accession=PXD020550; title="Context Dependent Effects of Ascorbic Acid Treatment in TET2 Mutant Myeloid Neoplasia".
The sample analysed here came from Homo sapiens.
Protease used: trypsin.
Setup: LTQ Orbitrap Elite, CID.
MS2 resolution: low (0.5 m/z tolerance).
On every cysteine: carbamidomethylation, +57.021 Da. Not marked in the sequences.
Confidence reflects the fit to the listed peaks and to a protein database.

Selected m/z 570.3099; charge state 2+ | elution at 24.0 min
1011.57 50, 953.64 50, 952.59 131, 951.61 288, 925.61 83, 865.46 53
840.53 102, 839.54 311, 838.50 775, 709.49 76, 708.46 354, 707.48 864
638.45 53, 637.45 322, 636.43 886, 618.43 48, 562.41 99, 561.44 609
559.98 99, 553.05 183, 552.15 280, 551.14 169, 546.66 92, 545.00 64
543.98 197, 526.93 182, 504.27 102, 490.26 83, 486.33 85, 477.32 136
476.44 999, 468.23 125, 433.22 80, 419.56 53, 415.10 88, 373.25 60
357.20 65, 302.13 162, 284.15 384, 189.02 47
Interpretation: STLMAPTYKK
ID confidence: 99%
Alternative assignments: none in contention
PTMs: none
Elemental formula: C51H86N12O15S
Mass error: -0.3 ppm
Backbone bonds with an ion: 6 of 9
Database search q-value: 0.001
Observed mass: 1138.605 Da
Cleavage: one end was not made by the enzyme
Annotated peaks:
m/z 189.02: b2+
m/z 284.15: b3-H2O+
m/z 302.13: b3+
m/z 415.10: b4-H2O+
m/z 433.22: b4+
m/z 476.44: y8++
m/z 486.33: b5-H2O+
m/z 504.27: b5+
m/z 526.93: y9++
m/z 561.44: p-H2O++
m/z 618.43: y5-H2O+
m/z 636.43: y5+
m/z 637.45: y5+ 13C
m/z 707.48: y6+
m/z 708.46: y6+ 13C
m/z 838.50: y7+
m/z 839.54: y7+ 13C
m/z 865.46: b8+
m/z 951.61: y8+
m/z 952.59: y8+ 13C